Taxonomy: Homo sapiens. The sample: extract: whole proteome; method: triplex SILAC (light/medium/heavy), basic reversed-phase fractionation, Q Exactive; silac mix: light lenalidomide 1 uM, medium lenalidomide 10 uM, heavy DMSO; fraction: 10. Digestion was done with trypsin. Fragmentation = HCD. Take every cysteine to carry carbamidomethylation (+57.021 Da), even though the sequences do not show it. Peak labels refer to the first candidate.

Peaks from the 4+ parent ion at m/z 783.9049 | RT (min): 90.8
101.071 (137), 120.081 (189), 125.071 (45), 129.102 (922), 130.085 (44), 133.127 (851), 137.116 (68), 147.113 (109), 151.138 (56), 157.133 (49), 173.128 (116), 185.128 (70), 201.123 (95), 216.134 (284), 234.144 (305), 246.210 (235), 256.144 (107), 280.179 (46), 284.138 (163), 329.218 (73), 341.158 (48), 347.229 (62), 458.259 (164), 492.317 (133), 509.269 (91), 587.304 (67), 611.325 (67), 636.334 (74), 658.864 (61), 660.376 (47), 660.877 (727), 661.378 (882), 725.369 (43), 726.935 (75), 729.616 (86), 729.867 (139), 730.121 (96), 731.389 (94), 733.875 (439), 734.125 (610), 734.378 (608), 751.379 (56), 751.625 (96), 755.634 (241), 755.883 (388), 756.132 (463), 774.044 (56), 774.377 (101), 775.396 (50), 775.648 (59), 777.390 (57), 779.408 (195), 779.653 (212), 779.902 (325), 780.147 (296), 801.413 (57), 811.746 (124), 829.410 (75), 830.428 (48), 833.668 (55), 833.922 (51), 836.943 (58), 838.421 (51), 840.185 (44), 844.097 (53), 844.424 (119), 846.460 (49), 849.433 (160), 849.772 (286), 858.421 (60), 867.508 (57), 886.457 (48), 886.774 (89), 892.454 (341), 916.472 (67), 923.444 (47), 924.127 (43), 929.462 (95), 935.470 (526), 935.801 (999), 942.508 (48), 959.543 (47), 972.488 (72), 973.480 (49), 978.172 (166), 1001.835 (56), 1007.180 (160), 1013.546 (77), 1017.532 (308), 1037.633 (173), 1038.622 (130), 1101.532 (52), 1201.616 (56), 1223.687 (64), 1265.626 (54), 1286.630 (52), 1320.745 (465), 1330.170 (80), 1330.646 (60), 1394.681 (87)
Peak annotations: 935.801: y23³⁺ 13C, 129.102: y1-H2O, 734.125: y24⁴⁺ 13C, 734.378: y24⁴⁺ 13C2, 935.470: y23³⁺, 756.132: y25⁴⁺ 13C2, 733.875: y24⁴⁺, 755.883: y25⁴⁺ 13C, 892.454: y22³⁺, 779.902: y13-H2O²⁺, 234.144: y2, 849.772: y21³⁺ 13C, 216.134: y2-H2O, 755.634: y25⁴⁺, 779.653: parent-NH3⁴⁺, 779.408: parent-H2O⁴⁺, 978.172: y24³⁺, 458.259: b4, 1007.180: y25³⁺, 849.433: y21³⁺, 101.071: imm. Q, 811.746: y20³⁺, 173.128: a2, 147.113: y1, 774.377: y19³⁺ 13C, 929.462: b23³⁺, 201.123: b2, 731.389: y12²⁺, 886.774: b22³⁺, 329.218: b3, 587.304: b5, 916.472: y15²⁺, 611.325: y15³⁺, 347.229: y3, 774.044: y19³⁺, 1265.626: b21²⁺, 844.097: b21³⁺, 130.085: y1-NH3
Assignment: LSKEELIQNMDRVDREITMVEQQISK [99%]
Mods: none; Chemical formula: C131H226N38O46S2; Theoretical neutral mass: 3131.5955 Da; Share of listed intensity explained: 55%; Backbone bonds with an ion: 14 of 25; Organism: Homo sapiens